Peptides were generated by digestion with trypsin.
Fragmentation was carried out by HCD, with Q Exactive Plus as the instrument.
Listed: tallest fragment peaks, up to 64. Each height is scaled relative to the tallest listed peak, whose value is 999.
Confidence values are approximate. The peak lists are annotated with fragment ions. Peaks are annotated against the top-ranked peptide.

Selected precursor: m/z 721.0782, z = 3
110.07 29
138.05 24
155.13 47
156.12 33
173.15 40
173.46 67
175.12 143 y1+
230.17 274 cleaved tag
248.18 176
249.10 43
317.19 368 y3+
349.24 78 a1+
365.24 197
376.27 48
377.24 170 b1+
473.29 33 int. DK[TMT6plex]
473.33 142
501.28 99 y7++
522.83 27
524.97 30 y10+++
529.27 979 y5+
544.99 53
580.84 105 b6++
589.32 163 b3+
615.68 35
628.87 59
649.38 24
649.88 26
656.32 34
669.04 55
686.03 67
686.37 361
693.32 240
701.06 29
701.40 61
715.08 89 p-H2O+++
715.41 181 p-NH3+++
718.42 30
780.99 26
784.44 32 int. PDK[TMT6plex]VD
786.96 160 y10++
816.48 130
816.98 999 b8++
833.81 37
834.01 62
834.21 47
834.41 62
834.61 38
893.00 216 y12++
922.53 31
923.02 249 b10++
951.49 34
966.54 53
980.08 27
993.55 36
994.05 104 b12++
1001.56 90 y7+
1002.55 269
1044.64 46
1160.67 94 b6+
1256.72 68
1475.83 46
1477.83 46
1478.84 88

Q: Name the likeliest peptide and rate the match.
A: [TMT6plex]-FPDK[TMT6plex]VDK[TMT6plex]DPDAAR, 0.99